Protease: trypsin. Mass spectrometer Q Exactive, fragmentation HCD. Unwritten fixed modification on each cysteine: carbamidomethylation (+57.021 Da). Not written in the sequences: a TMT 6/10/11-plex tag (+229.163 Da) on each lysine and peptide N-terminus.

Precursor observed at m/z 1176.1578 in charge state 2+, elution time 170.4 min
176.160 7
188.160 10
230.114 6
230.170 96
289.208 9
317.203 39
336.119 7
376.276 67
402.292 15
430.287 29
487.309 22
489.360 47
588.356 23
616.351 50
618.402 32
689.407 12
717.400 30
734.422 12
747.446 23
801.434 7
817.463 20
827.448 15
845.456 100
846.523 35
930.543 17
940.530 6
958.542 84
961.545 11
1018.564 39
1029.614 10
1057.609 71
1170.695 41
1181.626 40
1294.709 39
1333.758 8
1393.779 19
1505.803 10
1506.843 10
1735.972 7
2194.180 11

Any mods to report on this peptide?
Nope.

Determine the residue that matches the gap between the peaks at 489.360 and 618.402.
That is a gap of 129.042, so it matches glutamate (E) (residue mass 129.043).

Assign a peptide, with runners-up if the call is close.
SLGETQLVLYGDVEELK
Confidence in the match: secure, 99%

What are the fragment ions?
b_6 (845.46), tag ion (230.17), b_7 (958.54), b_8 (1057.61), y_1 (376.28), b_4 (616.35), y_2 (489.36), b_9 (1170.70), y_8 (1181.63), b_1 (317.20), y_9 (1294.71), y_7 (1018.56), y_5 (846.52), y_3 (618.40), b_5 (717.40), b_2 (430.29), a_4 (588.36), y_4 (747.45), b_3 (487.31), a_6 (817.46), y_10 (1393.78), a_7 (930.54), b_6-H2O (827.45), a_2 (402.29), a_5 (689.41), y_6 (961.55), b_12 (1505.80), a_8 (1029.61), a_1 (289.21), b_10 (1333.76), y_13 (1735.97), int(YGD) (336.12), int(TQ) (230.11), b_7-H2O (940.53)